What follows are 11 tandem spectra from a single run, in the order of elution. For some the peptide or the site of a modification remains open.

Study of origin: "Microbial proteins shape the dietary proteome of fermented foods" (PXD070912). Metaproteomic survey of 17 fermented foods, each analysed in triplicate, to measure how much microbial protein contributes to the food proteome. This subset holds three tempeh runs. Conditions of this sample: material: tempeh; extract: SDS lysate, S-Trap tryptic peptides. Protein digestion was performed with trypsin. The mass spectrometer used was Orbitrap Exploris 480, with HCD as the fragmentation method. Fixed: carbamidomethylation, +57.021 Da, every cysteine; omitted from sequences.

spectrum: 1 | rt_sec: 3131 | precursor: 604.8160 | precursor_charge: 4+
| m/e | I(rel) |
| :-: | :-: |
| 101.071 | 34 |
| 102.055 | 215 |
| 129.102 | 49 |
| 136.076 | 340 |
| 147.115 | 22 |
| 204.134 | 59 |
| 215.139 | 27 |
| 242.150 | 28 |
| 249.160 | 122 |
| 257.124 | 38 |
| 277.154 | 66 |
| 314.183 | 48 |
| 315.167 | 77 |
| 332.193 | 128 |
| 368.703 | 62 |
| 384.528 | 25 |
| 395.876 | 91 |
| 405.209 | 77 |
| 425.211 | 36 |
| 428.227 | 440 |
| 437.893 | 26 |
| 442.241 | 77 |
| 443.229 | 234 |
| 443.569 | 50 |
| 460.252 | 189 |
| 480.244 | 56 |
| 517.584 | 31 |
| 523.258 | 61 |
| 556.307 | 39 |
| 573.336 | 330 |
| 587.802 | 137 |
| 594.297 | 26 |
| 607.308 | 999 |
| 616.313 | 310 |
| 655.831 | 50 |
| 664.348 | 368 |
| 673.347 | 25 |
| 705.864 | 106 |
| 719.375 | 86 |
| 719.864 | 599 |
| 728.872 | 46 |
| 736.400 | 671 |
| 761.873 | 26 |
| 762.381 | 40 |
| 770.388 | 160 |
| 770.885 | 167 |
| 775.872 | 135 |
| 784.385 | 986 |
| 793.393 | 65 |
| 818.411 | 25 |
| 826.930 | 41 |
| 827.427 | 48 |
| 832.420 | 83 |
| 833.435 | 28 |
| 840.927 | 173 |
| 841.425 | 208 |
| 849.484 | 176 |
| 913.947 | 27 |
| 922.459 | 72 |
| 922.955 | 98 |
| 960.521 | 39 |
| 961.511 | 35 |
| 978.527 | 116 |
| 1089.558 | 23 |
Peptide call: NALRRPSYTN[Ammonia-loss]GPQEIYIQQGK, probability 35%; N[Ammonia-loss]ALRRPSYTNGPQEIYIQQGK, probability 35%
Positional isomers that this scan does not fully resolve.
Assigned peaks (first sequence): 101.07 immonium Q, 102.06 immonium E, 129.10 y(1)-H2O, 136.08 immonium Y, 147.12 y(1), 204.13 y(2), 242.15 int. IQ, 249.16 int. IY-CO, 257.12 int. QQ, 277.15 int. IY, 314.18 y(3)-H2O, 315.17 y(3)-NH3, 332.19 y(3), 368.70 y(6)++, 405.21 b(11)+++, 442.24 y(4)-H2O, 443.23 y(4)-NH3, 460.25 y(4), 480.24 b(13)+++, 523.26 b(14)+++, 556.31 y(5)-NH3, 573.34 y(5), 607.31 b(11)++, 655.83 b(12)++, 719.38 y(6)-NH3, 719.86 b(13)++, 736.40 y(6), 775.87 b(14)-NH3++, 784.39 b(14)++, 832.42 b(15)-NH3++, 840.93 b(15)++, 841.43 b(15)++ isotope, 849.48 y(7), 913.95 b(16)-NH3++, 922.46 b(16)++, 922.96 b(16)++ isotope, 960.52 y(8)-H2O, 978.53 y(8), 1089.56 y(9)-NH3

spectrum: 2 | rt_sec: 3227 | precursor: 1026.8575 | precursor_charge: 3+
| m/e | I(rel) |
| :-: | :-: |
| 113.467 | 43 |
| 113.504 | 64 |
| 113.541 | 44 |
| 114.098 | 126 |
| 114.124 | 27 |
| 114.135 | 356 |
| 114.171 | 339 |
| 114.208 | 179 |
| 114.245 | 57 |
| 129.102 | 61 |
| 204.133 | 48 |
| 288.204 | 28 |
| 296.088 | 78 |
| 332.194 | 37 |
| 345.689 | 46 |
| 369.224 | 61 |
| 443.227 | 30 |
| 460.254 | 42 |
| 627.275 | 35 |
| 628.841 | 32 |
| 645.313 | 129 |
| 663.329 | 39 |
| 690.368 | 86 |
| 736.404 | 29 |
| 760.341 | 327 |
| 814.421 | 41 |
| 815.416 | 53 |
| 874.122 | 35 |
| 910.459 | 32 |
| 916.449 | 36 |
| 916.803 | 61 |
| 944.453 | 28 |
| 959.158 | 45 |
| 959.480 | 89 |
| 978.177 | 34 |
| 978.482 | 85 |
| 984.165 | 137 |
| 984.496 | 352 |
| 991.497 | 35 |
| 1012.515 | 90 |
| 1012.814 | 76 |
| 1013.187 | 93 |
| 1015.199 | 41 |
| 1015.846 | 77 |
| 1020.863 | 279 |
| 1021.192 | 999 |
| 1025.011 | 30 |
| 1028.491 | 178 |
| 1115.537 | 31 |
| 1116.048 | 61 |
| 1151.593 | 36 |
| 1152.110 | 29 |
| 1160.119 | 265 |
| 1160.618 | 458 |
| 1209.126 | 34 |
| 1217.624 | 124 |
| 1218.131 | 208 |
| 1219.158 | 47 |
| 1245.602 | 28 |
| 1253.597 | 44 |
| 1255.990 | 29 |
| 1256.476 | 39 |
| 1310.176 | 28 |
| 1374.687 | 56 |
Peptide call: CTLNRN[Deamidated]ALRRPSYTNGPQEIYIQQGK, probability 90%
Chemical formula: C131H212N42O42S
Calculated monoisotopic mass: 3077.5465 Da
Order not shown by the fragments: C1-R5, A7-L8, P11-T14, N15-E19, G25-K26
Assigned peaks: 129.10 y(1)-H2O, 204.13 y(2), 332.19 y(3), 443.23 y(4)-NH3, 460.25 y(4), 628.84 b(10)++, 645.31 b(5), 736.40 y(6), 760.34 b(6), 944.45 b(8), 978.48 b(17)-NH3++, 1020.86 precursor-H2O+++, 1021.19 precursor-NH3+++, 1115.54 b(19)++, 1116.05 b(19)++ isotope, 1151.59 y(20)-NH3++, 1160.12 y(20)++, 1160.62 y(20)++ isotope, 1209.13 y(21)-NH3++, 1217.62 y(21)++, 1218.13 y(21)++ isotope, 1253.60 b(21)++, 1310.18 b(22)++, 1374.69 y(12)

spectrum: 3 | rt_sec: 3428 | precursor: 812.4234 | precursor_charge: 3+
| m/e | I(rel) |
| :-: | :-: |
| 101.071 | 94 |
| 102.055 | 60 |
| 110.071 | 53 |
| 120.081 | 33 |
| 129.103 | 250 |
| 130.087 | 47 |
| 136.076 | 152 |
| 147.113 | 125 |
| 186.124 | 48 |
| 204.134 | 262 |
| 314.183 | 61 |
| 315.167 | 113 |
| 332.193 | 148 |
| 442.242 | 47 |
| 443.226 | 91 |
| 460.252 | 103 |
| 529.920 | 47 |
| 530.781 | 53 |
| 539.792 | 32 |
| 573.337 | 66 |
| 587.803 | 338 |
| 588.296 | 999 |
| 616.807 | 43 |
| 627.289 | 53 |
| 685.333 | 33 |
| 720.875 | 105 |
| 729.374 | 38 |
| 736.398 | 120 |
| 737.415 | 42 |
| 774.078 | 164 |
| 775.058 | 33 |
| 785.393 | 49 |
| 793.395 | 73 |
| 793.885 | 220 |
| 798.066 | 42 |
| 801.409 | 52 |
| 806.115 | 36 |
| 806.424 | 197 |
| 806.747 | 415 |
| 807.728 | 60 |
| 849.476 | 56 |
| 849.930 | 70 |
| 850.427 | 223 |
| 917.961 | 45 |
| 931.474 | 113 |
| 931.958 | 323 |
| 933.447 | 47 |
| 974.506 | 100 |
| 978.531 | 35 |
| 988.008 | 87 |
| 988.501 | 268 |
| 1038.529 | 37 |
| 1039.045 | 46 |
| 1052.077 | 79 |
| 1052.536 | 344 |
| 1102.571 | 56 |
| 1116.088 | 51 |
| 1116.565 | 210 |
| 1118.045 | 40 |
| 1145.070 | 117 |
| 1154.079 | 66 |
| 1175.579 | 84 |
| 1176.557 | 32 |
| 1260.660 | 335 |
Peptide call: N[Deamidated]ALRRPSYTN[Deamidated]GPQEIYIQQGK, probability 85%
Chemical formula: C106H167N31O35
Calculated monoisotopic mass: 2434.2241 Da
Order not shown by the fragments: A2-T9, P12-Q13
Assigned peaks: 101.07 immonium Q, 102.06 immonium E, 129.10 y(1)-H2O, 130.09 y(1)-NH3, 136.08 immonium Y, 147.11 y(1), 186.12 y(2)-H2O, 204.13 y(2), 314.18 y(3)-H2O, 315.17 y(3)-NH3, 332.19 y(3), 442.24 y(4)-H2O, 443.23 y(4)-NH3, 460.25 y(4), 530.78 b(9)++, 573.34 y(5), 588.30 b(10)++, 616.81 b(11)++, 736.40 y(6), 774.08 y(20)+++, 793.89 b(14)++, 806.42 precursor-H2O+++, 806.75 precursor-NH3+++, 849.48 y(7), 850.43 b(15)++, 931.96 b(16)++, 978.53 y(8), 988.50 b(17)++, 1052.54 b(18)++, 1116.09 y(19)-H2O++, 1116.57 b(19)++, 1145.07 b(20)++, 1175.58 b(10), 1260.66 y(11)

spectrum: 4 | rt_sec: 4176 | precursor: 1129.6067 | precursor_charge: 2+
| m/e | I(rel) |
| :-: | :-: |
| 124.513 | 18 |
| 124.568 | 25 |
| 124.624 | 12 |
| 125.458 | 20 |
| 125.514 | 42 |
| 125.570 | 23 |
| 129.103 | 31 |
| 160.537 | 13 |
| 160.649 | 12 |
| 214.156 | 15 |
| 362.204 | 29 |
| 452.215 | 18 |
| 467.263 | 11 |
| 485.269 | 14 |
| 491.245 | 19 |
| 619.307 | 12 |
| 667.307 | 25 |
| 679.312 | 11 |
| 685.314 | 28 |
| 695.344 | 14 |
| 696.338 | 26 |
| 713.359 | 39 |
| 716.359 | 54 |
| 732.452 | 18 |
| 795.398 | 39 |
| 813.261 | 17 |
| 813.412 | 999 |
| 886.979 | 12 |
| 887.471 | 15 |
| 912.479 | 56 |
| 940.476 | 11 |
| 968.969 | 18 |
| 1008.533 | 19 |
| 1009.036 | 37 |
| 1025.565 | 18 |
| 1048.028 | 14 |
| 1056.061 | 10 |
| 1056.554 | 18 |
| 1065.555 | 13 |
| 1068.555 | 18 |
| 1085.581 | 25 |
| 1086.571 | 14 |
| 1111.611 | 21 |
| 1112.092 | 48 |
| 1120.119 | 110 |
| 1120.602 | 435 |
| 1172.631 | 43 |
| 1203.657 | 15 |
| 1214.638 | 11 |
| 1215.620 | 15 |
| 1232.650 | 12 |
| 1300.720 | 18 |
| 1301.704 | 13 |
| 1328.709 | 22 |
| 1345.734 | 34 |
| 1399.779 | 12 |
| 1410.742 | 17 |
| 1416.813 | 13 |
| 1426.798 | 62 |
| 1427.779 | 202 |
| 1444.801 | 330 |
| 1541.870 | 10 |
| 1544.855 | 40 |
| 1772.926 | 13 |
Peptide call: QIKN[Deamidated]NNPFKFLVPPQESQK with an M+1 precursor, probability 90%
Chemical formula: C103H161N27O30
Calculated monoisotopic mass: 2256.1903 Da
Order not shown by the fragments: Q1-I2, K3-N4, P7-F8, S17-Q18
Assigned peaks: 129.10 y(1)-H2O, 214.16 a(2), 362.20 y(3), 452.22 int. PPQE, 467.26 b(4)-H2O, 485.27 b(4), 491.25 y(4), 619.31 y(5), 667.31 int. PPQESQ, 695.34 b(6)-H2O, 696.34 b(6)-NH3, 713.36 b(6), 716.36 y(6), 795.40 y(7)-H2O, 813.41 y(7), 886.98 y(15)++, 912.48 y(8), 1008.53 y(17)++, 1009.04 y(17)++ isotope, 1025.57 y(9), 1056.06 b(18)++, 1056.55 y(18)-NH3++, 1068.56 b(9)-NH3, 1085.58 b(9), 1120.12 precursor-H2O++, 1120.60 precursor-NH3++, 1172.63 y(10), 1214.64 b(10)-H2O, 1215.62 b(10)-NH3, 1232.65 b(10), 1300.72 y(11), 1328.71 b(11)-NH3, 1345.73 b(11), 1426.80 b(12)-H2O, 1427.78 b(12)-NH3, 1444.80 b(12), 1541.87 b(13), 1544.86 y(13), 1772.93 y(15)

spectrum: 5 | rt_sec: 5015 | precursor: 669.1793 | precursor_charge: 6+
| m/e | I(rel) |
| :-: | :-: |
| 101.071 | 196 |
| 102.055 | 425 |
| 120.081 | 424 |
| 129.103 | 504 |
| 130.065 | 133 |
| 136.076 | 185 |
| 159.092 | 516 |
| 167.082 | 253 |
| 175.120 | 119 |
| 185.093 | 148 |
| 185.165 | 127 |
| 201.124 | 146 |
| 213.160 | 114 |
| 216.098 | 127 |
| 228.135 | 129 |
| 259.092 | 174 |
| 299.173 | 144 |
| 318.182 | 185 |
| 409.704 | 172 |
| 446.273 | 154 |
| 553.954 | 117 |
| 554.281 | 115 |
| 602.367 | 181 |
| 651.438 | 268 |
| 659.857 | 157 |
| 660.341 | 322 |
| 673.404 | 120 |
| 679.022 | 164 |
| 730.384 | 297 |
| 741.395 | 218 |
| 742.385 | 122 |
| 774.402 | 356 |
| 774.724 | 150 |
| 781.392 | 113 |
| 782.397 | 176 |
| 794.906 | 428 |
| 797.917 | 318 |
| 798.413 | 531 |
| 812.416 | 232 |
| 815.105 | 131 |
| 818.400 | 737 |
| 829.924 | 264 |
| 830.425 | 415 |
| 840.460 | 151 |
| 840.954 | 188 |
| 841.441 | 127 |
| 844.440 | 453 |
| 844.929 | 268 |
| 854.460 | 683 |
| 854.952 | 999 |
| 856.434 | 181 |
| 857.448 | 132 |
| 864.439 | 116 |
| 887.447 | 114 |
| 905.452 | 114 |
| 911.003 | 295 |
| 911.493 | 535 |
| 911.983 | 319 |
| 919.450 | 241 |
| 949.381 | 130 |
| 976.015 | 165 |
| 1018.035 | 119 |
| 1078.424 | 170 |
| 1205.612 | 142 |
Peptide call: LNALKPDN[Deamidated]RIESEGGLIETWNPNNKPFQCAGVALSR, probability 55%; LNALKPDNRIESEGGLIETWNPNN[Deamidated]KPFQCAGVALSR, probability 10%; LNALKPDNRIESEGGLIETWNPN[Deamidated]NKPFQCAGVALSR, probability 10%
Positional isomers that this scan does not fully resolve.
Assigned peaks (first sequence): 101.07 immonium Q, 102.06 immonium E, 120.08 immonium F, 159.09 immonium W, 175.12 y(1), 228.14 b(2), 299.17 b(3), 446.27 y(4), 602.37 y(6), 673.40 y(7), 741.40 b(13)++, 781.39 y(14)++, 798.41 b(15)++, 829.92 y(15)++, 830.43 y(15)++ isotope, 854.95 b(16)++, 911.49 b(17)++, 976.02 b(18)++, 1018.04 b(19)-NH3++, 1205.61 y(11)

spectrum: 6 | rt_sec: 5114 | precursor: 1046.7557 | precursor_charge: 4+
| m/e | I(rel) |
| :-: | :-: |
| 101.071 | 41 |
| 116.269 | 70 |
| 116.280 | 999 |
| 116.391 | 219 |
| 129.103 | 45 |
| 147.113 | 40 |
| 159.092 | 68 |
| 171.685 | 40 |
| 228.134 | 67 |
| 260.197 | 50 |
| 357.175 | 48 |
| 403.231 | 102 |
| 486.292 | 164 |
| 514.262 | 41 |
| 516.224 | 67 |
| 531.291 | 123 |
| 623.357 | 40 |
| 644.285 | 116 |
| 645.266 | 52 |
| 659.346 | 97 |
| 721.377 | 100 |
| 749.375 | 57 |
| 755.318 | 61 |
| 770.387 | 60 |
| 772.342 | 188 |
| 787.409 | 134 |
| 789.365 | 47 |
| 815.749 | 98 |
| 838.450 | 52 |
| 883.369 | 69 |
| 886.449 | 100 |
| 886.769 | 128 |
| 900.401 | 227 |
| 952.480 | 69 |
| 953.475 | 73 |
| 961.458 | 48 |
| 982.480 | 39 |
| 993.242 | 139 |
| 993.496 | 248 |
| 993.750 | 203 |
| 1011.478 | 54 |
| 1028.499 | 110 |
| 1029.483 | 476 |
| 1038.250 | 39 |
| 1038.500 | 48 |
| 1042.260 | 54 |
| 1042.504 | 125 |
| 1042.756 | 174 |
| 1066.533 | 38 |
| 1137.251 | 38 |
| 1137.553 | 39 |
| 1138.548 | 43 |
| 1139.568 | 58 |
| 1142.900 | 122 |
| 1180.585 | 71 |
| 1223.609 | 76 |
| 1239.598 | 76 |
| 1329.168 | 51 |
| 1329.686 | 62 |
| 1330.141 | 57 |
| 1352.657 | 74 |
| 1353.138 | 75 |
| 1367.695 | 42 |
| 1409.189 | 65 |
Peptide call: LNECQLNNLN[Deamidated]ALEPDHRVESEGGLIQTWNSQHPELK, probability 30%; LNECQLN[Deamidated]NLNALEPDHRVESEGGLIQTWNSQHPELK, probability 25%; LNECQLNN[Deamidated]LNALEPDHRVESEGGLIQTWNSQHPELK, probability 25%
Positional isomers that this scan does not fully resolve.
Assigned peaks (first sequence): 101.07 immonium Q, 129.10 y(1)-H2O, 147.11 y(1), 159.09 immonium W, 228.13 b(2), 260.20 y(2), 357.18 b(3), 486.29 y(4), 516.22 int. CQLN, 623.36 y(5), 645.27 b(5), 815.75 y(21)+++, 838.45 y(7), 886.45 y(23)+++, 952.48 y(8), 953.48 y(17)-H2O++, 982.48 b(26)+++, 1042.26 precursor-H2O++++, 1042.50 precursor-NH3++++, 1042.76 precursor-NH3++++ isotope, 1066.53 b(18)++, 1138.55 y(9), 1142.90 y(30)+++, 1180.59 y(31)+++, 1239.60 y(10), 1329.17 y(23)++, 1352.66 b(24)++, 1367.70 y(11), 1409.19 b(25)++

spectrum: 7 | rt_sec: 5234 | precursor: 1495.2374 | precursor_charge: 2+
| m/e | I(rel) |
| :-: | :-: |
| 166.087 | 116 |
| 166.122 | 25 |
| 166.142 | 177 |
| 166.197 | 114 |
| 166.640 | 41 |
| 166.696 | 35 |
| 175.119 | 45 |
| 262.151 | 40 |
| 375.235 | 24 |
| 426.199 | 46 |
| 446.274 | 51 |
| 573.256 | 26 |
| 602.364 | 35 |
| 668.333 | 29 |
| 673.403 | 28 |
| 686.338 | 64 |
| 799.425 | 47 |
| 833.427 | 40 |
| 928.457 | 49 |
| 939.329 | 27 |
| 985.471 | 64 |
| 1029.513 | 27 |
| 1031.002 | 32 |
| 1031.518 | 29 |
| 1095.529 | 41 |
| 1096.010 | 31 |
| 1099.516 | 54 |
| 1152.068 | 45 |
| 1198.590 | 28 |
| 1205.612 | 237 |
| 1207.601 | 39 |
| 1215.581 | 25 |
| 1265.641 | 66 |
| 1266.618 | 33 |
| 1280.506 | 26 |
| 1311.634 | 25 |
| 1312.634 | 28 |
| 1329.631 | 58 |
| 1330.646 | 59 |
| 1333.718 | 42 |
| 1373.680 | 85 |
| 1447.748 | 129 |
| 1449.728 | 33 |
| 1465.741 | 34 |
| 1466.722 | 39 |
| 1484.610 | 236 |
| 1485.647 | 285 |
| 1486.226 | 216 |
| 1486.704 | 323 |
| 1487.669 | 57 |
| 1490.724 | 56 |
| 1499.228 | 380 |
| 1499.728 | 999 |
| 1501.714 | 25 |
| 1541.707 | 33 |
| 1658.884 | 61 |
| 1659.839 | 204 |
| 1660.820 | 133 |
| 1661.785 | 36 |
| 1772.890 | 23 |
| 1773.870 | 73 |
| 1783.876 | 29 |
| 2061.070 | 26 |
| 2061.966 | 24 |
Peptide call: IESEGGLIETWNPN[Deamidated]NKPFQCAGVALSR with an M+1 precursor, probability 90%
Chemical formula: C130H202N36O43S
Calculated monoisotopic mass: 2987.4447 Da
Order not shown by the fragments: I1-E2, S3-E4, P13-N14, P17-Q19, G22-V23
Assigned peaks: 175.12 y(1), 262.15 y(2), 375.24 y(3), 446.27 y(4), 573.26 b(6), 602.36 y(6), 668.33 b(7)-H2O, 673.40 y(7), 686.34 b(7), 799.43 b(8), 833.43 y(8), 928.46 b(9), 1029.51 b(10), 1031.00 y(18)++, 1095.53 y(19)++, 1152.07 y(20)++, 1205.61 y(11), 1215.58 b(11), 1265.64 y(23)++, 1311.63 b(12)-H2O, 1312.63 b(12)-H2O isotope, 1329.63 b(12), 1330.65 b(12) isotope, 1333.72 y(12), 1373.68 y(25)++, 1447.75 y(13), 1486.23 precursor-NH3++, 1541.71 b(14), 1659.84 y(15), 1773.87 y(16), 1783.88 b(16)

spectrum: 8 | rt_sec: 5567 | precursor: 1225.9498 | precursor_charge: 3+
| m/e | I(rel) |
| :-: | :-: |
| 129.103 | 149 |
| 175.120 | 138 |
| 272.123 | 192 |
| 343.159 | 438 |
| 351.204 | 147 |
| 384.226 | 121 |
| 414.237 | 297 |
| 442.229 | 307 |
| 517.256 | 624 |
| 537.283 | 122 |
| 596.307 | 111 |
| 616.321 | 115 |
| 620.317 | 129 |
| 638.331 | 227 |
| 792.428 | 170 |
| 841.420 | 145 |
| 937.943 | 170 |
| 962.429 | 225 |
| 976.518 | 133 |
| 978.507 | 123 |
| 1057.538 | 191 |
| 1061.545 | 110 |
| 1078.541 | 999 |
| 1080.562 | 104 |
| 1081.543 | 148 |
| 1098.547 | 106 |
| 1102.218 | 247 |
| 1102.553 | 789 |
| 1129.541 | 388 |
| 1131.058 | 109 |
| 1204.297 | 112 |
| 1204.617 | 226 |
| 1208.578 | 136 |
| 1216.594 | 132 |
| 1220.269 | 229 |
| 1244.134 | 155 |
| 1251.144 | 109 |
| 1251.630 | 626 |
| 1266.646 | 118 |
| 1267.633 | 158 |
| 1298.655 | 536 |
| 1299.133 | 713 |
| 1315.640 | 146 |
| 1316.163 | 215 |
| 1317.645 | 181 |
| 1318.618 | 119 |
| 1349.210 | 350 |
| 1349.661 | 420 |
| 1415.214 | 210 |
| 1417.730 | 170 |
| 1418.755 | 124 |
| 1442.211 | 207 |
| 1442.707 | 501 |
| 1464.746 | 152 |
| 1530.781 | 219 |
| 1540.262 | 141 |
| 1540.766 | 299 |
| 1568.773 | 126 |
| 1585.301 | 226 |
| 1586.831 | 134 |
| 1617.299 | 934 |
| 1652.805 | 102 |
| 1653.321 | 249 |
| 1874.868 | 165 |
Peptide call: VN[Deamidated]GVAPGPVWTPIQPASKPAEM[Oxidation]IQNLGCEVPMNR with an M+1 precursor, probability 65%; VN[Deamidated]GVAPGPVWTPIQ[Deamidated]PASKPAEM[Oxidation]IQNLGCEVPMNR, probability 20%
A deamidated peptide is hard to tell from a heavier isotope of the unmodified one.
Assigned peaks (first sequence): 175.12 y(1), 272.12 b(3), 351.20 int. PGPV, 384.23 int. PASK, 414.24 a(5), 442.23 b(5), 517.26 y(4), 537.28 int. PGPVW, 596.31 b(7), 616.32 y(5), 638.33 int. PGPVWT, 792.43 b(9), 937.94 y(16)++, 962.43 y(8), 976.52 b(20)-NH3++, 978.51 b(10), 1061.55 b(11)-H2O, 1129.54 y(20)++, 1266.65 y(23)-CH4SO++, 1298.66 y(23)++, 1417.73 b(14), 1442.21 y(25)++, 1442.71 y(25)++ isotope, 1540.26 y(27)++, 1540.77 y(27)++ isotope, 1568.77 y(28)++, 1585.30 y(29)-CH4SO++, 1617.30 y(29)++, 1652.81 y(30)++, 1653.32 y(30)++ isotope, 1874.87 y(16)

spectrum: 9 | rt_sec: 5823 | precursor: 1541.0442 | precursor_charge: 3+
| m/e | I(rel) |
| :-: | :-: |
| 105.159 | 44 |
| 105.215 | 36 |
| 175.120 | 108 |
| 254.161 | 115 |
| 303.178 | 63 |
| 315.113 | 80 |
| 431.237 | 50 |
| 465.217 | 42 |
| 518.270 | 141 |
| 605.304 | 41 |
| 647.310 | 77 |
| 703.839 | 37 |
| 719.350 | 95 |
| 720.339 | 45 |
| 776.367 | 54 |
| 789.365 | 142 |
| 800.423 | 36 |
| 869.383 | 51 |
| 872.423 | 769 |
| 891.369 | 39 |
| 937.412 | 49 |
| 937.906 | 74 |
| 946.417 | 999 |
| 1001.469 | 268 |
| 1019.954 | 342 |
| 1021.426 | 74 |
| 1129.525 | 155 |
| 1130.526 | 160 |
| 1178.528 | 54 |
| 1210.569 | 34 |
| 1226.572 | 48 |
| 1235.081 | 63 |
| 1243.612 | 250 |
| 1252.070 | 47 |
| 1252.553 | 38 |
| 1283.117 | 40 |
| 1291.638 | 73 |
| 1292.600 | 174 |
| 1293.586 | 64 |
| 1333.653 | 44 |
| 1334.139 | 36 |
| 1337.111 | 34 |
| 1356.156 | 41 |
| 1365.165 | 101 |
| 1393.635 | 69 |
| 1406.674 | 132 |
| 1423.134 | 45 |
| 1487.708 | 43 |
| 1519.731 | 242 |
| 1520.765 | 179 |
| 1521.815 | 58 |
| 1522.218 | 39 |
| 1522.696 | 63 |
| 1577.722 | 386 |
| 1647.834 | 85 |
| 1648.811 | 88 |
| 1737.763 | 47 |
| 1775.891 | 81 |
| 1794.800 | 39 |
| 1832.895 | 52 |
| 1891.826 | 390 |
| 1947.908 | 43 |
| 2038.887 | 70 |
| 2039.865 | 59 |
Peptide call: RPSYTNGPQEIYIQQGN[Deamidated]GIFGM[Oxidation]IFPGCPSTYQEPQESQQR with an M+1 precursor, probability 90%
Chemical formula: C201H299N55O67S2
Calculated monoisotopic mass: 4619.1122 Da
Order not shown by the fragments: R1-P2, S3-T5, P8-Q9, I13-Q14, G18-I19, G21-M22, P25-G26, P28-S29, Q32-E33, P34-Q35
Assigned peaks: 175.12 y(1), 254.16 b(2), 303.18 y(2), 315.11 int. PGC, 431.24 y(3), 465.22 int. IFGM[Oxidation], 518.27 y(4), 605.30 b(5), 647.31 y(5), 703.84 b(12)++, 719.35 b(6), 776.37 b(7), 789.37 y(13)++, 869.38 y(14)++, 872.42 y(7), 937.41 y(16)-H2O++, 937.91 y(16)-NH3++, 946.42 y(16)++, 1001.47 b(9), 1019.95 y(17)++, 1129.53 y(9), 1130.53 b(10), 1178.53 y(20)++, 1226.57 b(11)-NH3, 1235.08 b(22)++, 1243.61 b(11), 1252.07 y(21)++, 1283.12 b(23)-NH3++, 1291.64 b(23)++, 1292.60 y(10), 1337.11 y(23)++, 1356.16 b(24)-H2O++, 1365.17 b(24)++, 1393.64 y(11), 1406.67 b(12), 1423.13 y(25)++, 1522.22 b(27)++, 1577.72 y(13), 1647.83 b(14), 1737.76 y(14), 1775.89 b(15), 1832.90 b(16), 1891.83 y(16), 1947.91 b(17), 2038.89 y(17)

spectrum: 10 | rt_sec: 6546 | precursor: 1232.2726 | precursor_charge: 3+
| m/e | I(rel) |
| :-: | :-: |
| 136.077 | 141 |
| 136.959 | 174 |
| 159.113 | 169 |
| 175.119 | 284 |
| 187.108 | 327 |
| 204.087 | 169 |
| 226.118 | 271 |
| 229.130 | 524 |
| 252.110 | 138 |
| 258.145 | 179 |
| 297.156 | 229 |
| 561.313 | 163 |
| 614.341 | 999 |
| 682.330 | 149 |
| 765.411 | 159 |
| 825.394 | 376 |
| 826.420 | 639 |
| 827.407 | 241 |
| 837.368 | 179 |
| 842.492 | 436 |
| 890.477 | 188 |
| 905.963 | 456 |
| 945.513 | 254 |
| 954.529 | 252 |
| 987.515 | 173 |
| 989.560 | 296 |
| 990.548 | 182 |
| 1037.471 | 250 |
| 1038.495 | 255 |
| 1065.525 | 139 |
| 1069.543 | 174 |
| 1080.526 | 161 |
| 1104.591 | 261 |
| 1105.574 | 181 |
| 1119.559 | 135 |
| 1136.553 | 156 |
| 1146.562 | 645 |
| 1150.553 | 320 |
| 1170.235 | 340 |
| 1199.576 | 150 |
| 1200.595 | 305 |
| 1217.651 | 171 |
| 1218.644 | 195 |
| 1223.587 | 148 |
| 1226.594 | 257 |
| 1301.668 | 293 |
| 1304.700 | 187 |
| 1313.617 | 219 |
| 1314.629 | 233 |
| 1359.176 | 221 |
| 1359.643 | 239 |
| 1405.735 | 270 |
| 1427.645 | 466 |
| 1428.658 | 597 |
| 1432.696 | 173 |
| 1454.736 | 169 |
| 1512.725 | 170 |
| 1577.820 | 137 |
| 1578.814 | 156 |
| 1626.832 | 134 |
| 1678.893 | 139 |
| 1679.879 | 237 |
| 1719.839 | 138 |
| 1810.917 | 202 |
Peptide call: SVAPFGLCFNSNKIN[Deamidated]AYPSVDLVMDKPN[Deamidated]GPVWR, probability 75%; SVAPFGLCFNSN[Deamidated]KINAYPSVDLVMDKPN[Deamidated]GPVWR, probability 5%
Positional isomers that this scan does not fully resolve.
Assigned peaks (first sequence): 136.08 immonium Y, 159.11 a(2), 175.12 y(1), 187.11 b(2), 258.15 b(3), 614.34 y(5), 826.42 y(7), 905.96 y(16)++, 1069.54 y(9), 1080.53 y(19)++, 1146.56 y(30)+++, 1170.24 y(31)+++, 1226.59 precursor-NH3+++, 1626.83 y(14), 1810.92 y(16)

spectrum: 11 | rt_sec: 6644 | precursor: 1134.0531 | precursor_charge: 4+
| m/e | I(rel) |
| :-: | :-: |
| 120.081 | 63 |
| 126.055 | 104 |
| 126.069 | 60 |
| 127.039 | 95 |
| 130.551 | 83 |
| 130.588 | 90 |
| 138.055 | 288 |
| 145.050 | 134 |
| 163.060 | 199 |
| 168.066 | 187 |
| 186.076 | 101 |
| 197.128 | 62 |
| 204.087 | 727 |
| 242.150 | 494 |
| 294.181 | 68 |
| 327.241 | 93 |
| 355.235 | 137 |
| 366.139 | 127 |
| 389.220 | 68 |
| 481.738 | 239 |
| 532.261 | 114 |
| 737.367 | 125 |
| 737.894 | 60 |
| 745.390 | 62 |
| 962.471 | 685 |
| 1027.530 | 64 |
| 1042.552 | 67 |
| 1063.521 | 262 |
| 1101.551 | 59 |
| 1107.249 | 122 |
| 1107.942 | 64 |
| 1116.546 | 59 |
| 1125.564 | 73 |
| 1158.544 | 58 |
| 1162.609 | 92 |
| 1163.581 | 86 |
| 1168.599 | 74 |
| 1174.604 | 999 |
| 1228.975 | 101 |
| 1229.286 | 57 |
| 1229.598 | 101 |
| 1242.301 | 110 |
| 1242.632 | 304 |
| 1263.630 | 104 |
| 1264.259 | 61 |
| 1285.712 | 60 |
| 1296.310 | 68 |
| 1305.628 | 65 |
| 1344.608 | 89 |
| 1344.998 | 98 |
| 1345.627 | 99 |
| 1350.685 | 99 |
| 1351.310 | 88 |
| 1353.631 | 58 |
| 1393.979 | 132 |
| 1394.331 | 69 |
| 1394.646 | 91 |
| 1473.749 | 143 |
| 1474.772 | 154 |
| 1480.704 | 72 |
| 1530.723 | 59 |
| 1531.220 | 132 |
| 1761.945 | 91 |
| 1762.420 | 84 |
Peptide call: GALIFGDAPNNM[Oxidation]QQFHNQDIFHDLAFTPLTVTPQGEYNVR with an M+1 precursor, probability 45%
Assigned peaks: 120.08 immonium F, 242.15 b(3), 327.24 a(4), 355.24 b(4), 481.74 y(8)++, 532.26 y(9)++, 737.37 y(6), 745.39 b(8), 962.47 y(8), 1063.52 y(9), 1263.63 y(11), 1345.63 b(13), 1473.75 y(13)